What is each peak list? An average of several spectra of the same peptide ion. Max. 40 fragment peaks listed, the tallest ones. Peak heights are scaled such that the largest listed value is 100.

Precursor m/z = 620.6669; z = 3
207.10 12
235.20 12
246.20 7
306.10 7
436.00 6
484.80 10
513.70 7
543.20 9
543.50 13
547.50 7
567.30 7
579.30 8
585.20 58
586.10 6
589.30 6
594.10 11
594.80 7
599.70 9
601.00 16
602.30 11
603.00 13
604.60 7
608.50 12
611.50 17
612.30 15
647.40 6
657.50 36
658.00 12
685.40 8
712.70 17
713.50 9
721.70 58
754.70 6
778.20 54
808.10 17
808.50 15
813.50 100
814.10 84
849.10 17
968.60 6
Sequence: YAALQLDSQGKPNLDVK
Probability: 0.99
Could also be: none
PTMs: none | Chemical formula: C82H134N22O27 | Calculated monoisotopic mass: 1858.9789 Da | Backbone bonds with an ion: 10 of 16 | Residues the ladder does not order: Y1-A2, S8-Q9, P12-D15, V16-K17
Annotation:
207.10 12 a2
235.20 12 b2
246.20 7 y2
306.10 7 b3
436.00 6 y8²⁺
484.80 10 ?
513.70 7 ?
543.20 9 ?
543.50 13 y10²⁺
547.50 7 b5
567.30 7 ?
579.30 8 b11-H2O²⁺
585.20 58 ?
586.10 6 ?
589.30 6 ?
594.10 11 ?
594.80 7 ?
599.70 9 ?
601.00 16 y11²⁺
602.30 11 ?
603.00 13 ?
604.60 7 ?
608.50 12 ?
611.50 17 ?
612.30 15 ?
647.40 6 ?
657.50 36 y12²⁺
658.00 12 ?
685.40 8 y6
712.70 17 ?
713.50 9 ?
721.70 58 y13²⁺
754.70 6 ?
778.20 54 y14²⁺
808.10 17 b15²⁺
808.50 15 ?
813.50 100 y7
814.10 84 ?
849.10 17 ?
968.60 6 ?

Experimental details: The sample was prepared from Schizosaccharomyces pombe. The method of fragmentation was CID. Fragment masses are of low resolution, good to about 0.5 m/z.